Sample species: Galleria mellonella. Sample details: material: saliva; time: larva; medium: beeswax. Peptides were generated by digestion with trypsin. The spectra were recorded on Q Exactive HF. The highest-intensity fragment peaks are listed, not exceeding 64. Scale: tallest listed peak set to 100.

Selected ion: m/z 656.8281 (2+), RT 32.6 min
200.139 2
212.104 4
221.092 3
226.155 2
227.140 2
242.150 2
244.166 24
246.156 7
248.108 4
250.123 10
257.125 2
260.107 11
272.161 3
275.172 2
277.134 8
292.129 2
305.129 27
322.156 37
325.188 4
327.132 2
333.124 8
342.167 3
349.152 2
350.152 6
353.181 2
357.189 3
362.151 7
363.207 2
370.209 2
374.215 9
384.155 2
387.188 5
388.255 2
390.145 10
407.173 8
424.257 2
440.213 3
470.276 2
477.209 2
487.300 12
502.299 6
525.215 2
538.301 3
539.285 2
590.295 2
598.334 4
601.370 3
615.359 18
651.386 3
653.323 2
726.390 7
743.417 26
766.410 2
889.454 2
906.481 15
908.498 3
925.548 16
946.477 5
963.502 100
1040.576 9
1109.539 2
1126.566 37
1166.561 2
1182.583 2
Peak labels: y2+ +AR = 246.16, y3+ +Q = 374.22, y4+ +L = 487.30, y5+ +Q = 615.36, y6+ +Q = 743.42, y7+ +Y = 906.48, y8+ +G = 963.50, y9+ +Y = 1126.57, b2+ +WY = 350.15, b3+ +G = 407.17, y3-NH3+ = 357.19, y4-NH3+ = 470.28, y5-NH3+ = 598.33, y6-NH3+ = 726.39, y7-NH3+ = 889.45, y8-NH3+ = 946.48, y9-NH3+ = 1109.54, a2+ = 322.16, internal YG = 221.09, internal QL = 242.15, internal QQ = 257.13, internal YQ = 292.13, internal GYQ = 349.15, internal QQL = 370.21, internal YGY = 384.16, internal GYQQ = 477.21
Top candidate: WYGYQQLQAR
Chance of being right: 0.99
Modifications: none; Formula: C61H85N17O16; Protein match: Basic juvenile hormone-suppressible protein 1 (LOC113509921, A0A6J1WF64); Protein's organism: Galleria mellonella; Measured neutral mass: 1311.642 Da; Specificity: one end was not made by the enzyme